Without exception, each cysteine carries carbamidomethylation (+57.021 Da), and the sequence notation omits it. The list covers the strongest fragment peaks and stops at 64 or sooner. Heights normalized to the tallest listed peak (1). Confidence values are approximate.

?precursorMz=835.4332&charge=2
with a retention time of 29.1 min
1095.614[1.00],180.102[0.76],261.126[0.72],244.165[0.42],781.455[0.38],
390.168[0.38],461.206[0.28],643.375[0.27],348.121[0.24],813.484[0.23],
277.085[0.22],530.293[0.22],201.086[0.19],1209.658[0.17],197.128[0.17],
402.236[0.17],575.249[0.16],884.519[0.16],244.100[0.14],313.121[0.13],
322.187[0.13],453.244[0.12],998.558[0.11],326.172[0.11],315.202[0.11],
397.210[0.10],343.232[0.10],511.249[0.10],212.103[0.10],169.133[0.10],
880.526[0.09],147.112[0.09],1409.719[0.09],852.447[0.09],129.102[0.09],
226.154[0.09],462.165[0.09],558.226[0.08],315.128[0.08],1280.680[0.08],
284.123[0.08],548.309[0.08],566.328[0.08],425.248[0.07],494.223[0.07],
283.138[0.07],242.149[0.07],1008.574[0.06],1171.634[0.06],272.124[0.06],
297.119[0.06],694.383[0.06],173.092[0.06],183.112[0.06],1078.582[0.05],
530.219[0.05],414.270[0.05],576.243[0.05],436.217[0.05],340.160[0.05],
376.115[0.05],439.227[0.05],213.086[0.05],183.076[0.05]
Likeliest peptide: LM[+15.9949]EANPNAGIIQSAPK
Estimated confidence: 0.99
Other candidates: none
Mods: oxidation on M2
Formula: C71H120N20O24S
Monoisotopic mass: 1668.8505 Da
Error: +0.8 ppm
Explained intensity: 70%
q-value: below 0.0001
Residues the ladder does not order: L1-M2, G9-I10
Ions assigned:
129.102,y(1)-18
147.112,y(1)
173.092,internal-EA-28
183.076,internal-EA-18
197.128,b(2)-64
201.086,internal-EA
212.103,internal-NP
226.154,y(2)-18
242.149,internal-IQ
244.165,y(2)
261.126,b(2)
277.085,internal-M[+15.9949]E
283.138,internal-ANP
297.119,internal-EAN-18
315.128,internal-EAN
315.202,y(3)
326.172,b(3)-64
340.160,internal-PNAG
348.121,internal-M[+15.9949]EA
390.168,b(3)
397.210,b(4)-64
402.236,y(4)
453.244,internal-PNAGI
461.206,b(4)
462.165,internal-M[+15.9949]EAN
511.249,b(5)-64
530.293,y(5)
548.309,y(11)^2
558.226,b(5)-17
566.328,internal-PNAGII
575.249,b(5)
643.375,y(6)
813.484,y(8)
884.519,y(9)
998.558,y(10)
1078.582,y(11)-17
1095.614,y(11)
1209.658,y(12)

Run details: Proteins were cut into peptides with trypsin. The measurements used Q Exactive as the mass spectrometer and HCD for fragmentation.